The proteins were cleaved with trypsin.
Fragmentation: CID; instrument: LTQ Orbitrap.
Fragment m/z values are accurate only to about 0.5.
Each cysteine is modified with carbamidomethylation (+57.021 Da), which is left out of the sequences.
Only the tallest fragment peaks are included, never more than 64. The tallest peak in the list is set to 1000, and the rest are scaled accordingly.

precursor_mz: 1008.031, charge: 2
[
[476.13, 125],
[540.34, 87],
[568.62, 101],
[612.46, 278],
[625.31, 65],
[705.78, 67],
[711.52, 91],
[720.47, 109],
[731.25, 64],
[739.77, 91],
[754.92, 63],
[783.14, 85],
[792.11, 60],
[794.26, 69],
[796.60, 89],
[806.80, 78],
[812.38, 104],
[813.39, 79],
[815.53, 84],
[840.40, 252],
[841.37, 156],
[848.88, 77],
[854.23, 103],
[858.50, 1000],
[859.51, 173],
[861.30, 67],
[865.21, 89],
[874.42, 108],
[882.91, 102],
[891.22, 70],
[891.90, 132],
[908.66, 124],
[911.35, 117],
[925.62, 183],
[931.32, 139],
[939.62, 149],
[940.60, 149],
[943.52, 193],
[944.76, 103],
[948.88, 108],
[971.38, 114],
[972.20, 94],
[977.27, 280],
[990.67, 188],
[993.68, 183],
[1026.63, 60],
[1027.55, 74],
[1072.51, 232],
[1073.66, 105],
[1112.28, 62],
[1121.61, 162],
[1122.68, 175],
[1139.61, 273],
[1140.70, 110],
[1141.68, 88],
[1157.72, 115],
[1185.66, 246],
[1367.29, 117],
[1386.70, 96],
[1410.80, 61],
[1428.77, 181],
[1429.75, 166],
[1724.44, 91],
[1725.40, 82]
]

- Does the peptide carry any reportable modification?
  No, none.

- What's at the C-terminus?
  Threonine (T).

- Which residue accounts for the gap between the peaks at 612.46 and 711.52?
  Peak-to-peak difference 99.06; matches valine (V), residue mass 99.07.

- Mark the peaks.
  612.46 → y7
711.52 → y8 +V
858.50 → y9 +F
1072.51 → y11 +TI
1185.66 → y12 +L
1428.77 → y14 +NE
943.52 → b9
1157.72 → b11 +TI
840.40 → y9-H2O
1410.80 → y14-H2O
812.38 → b8-H2O
925.62 → b9-H2O
1026.63 → b10-H2O
1027.55 → b10-NH3
1139.61 → b11-H2O
1386.70 → b13-NH3
841.37 → y9-H2O iso1
859.51 → y9 iso1
1073.66 → y11 iso1
1140.70 → b11-H2O iso1
1429.75 → y14 iso1

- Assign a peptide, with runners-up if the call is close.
  LGDTTVNELTIFVHALGGGT
Estimated confidence: confident
Other candidates: none

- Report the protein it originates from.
  Cbb3-type cytochrome c oxidase subunit (GGE66_006813, A0A7X0DYX2, Rhizobium leguminosarum), residues 268 to 287.